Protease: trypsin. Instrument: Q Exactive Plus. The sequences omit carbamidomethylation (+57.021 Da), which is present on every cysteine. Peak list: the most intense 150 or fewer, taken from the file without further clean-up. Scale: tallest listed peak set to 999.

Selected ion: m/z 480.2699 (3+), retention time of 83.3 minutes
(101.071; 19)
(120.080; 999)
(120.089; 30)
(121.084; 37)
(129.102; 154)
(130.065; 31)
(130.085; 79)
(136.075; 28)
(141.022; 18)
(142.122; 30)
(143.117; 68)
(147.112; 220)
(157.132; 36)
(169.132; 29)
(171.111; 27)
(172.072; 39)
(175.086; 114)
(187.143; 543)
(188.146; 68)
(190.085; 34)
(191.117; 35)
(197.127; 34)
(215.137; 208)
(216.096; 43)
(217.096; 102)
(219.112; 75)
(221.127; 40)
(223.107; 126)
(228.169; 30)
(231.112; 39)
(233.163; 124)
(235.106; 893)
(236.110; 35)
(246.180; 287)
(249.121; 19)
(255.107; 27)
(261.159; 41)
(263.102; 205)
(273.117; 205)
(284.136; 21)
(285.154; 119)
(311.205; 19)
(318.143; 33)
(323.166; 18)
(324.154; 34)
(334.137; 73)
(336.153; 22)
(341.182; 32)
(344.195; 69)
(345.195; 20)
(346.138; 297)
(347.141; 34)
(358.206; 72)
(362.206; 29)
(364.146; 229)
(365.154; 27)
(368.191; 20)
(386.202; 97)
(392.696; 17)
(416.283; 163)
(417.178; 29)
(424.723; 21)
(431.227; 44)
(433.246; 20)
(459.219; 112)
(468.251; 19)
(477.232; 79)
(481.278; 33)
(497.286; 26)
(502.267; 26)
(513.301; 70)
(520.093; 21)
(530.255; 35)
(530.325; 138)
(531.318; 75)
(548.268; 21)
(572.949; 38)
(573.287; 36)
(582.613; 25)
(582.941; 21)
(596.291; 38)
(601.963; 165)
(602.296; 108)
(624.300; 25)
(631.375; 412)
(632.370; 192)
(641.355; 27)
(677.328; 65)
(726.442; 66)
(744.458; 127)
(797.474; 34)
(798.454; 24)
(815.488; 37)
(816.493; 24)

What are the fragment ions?
y(1)+: 147.112
y(2)+: 246.180
y(4)+: 416.283
y(5)+: 530.325
y(6)+: 631.375
y(7)+: 744.458
y(8)+: 815.488
b(2)+: 263.102
b(3)+: 364.146
b(4)+: 477.232
b(5)+: 624.300
y(1)-H2O+: 129.102
y(1)-NH3+: 130.085
y(2)-H2O+: 228.169
y(5)-NH3+: 513.301
y(7)-H2O+: 726.442
b(3)-H2O+: 346.138
b(4)-H2O+: 459.219
b(6)-H2O+: 677.328
a(2)+: 235.106
a(3)+: 336.153
int GI-CO: 143.117
int GI: 171.111
int NG: 172.072
int TL-CO: 187.143
int FA-CO: 191.117
int TL-H2O: 197.127
int TL: 215.137
int TN: 216.096
int FA: 219.112
int FT-CO: 221.127
int FT-H2O: 231.112
int LF-CO: 233.163
int FT: 249.121
int TNG-H2O: 255.107
int LF: 261.159
int TNG: 273.117
int NGI: 285.154
int FTL-H2O: 344.195
int FTL: 362.206
int LTNG: 386.202
F immonium: 120.080
F immonium 13C: 121.084
int TL-CO 13C: 188.146
a(2)+ 13C: 236.110
int FTL-H2O 13C: 345.195
b(3)-H2O+ 13C: 347.141
y(8)+ 13C: 816.493

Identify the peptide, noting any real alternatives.
DFTLFALTNGIVK - secure

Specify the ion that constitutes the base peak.
m/z 120.080 is assigned as F immonium, that is, the immonium ion of phenylalanine.

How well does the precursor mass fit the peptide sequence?
The calculated m/z is 480.2695, so the error is +0.8 ppm.

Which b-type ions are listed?
b2, b3, b4 and b5.

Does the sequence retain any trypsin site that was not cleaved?
Zero missed sites.